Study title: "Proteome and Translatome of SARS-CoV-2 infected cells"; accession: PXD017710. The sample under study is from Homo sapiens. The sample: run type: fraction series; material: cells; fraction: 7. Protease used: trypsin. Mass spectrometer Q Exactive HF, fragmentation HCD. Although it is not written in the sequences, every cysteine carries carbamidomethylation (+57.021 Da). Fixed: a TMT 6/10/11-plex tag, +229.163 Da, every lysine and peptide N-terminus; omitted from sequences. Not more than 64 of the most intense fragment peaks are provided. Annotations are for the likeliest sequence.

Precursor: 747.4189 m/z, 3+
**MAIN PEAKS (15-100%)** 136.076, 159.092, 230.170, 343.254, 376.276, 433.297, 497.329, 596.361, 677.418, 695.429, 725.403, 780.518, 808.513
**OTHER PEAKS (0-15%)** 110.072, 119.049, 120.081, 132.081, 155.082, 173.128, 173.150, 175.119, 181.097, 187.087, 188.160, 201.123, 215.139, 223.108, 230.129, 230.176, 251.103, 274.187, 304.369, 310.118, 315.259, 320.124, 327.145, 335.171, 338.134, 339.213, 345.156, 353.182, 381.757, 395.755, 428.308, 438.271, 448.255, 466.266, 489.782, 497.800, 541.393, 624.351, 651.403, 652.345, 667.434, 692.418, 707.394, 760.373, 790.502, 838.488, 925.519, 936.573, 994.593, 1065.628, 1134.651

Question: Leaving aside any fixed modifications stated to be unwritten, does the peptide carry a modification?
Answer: The answer is no.

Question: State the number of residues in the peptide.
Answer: Residues: 16.

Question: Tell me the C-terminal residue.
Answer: Lysine, i.e. K.

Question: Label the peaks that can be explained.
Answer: 376.276: y1 | 433.297: y2 | 596.361: y3 | 725.403: y4 | 838.488: y5 | 925.519: y6 | 343.254: b1 | 497.329: b3 | 695.429: b5 | 808.513: b6 | 994.593: b7 | 1065.628: b8 | 707.394: y4-H2O | 677.418: b5-H2O | 790.502: b6-H2O | 1134.651: b9-H2O | 315.259: a1 | 667.434: a5 | 780.518: a6 | 155.082: PG internal | 173.128: SL-CO internal | 201.123: SL internal | 215.139: TL internal | 223.108: SY-CO internal | 251.103: SY internal | 320.124: SYS-H2O internal | 327.145: WAS-H2O internal | 338.134: SYS internal | 345.156: WAS internal | 353.182: PGPT internal | 466.266: PGPTL internal | 652.345: PGPTLW internal | 136.076: imm(Y) | 159.092: imm(W) | 230.170: whole tag

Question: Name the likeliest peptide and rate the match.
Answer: LPGPTLWASYSLEYGK
Match probability: 99%